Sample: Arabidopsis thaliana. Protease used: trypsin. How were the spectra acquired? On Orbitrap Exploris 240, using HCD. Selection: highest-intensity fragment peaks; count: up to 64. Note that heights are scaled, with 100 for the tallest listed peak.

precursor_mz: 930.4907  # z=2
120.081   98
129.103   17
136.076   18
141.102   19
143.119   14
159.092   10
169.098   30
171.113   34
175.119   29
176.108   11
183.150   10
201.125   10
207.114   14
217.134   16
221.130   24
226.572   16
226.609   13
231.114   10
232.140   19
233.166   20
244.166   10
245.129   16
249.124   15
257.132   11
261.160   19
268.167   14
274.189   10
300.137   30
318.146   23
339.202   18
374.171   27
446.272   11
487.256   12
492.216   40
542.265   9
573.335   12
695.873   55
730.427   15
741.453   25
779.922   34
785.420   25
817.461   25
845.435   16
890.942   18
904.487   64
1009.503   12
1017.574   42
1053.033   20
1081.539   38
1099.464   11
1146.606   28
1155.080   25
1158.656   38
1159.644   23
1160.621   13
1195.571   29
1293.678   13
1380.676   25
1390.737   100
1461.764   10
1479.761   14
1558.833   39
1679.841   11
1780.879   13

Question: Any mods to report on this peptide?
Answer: No, nothing to report.

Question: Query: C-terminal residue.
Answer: Residue: arginine (R).

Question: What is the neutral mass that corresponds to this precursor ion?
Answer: The neutral mass is 1858.967 Da, from (m/z − 1.00728) × 2.

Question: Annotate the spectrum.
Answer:
ion	m/z
y(1) +R	175.119
y(2) +G	232.140
y(4) +TI	446.272
y(7) +GQV	730.427
y(8) +S	817.461
y(9) +S	904.487
y(10) +I	1017.574
y(11) +E	1146.606
y(12) +F	1293.678
y(13) +P	1390.737
y(13)++	695.873
y(14) +A	1461.764
y(15) +P	1558.833
y(15)++	779.922
y(16)++ +M	845.435
b(2) +VA	171.113
a(2)	143.119
internal-PA-CO	141.102
internal-PA	169.098
internal-IS	201.125
internal-PF-CO	217.134
internal-PF	245.129
internal-AMP	300.137
internal-PFE	374.171
internal-PFEI	487.256
internal-PAPFE	542.265
imm(F)	120.081

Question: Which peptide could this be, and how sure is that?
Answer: VAMPAPFEISSGQVTIGR (confident, 99%)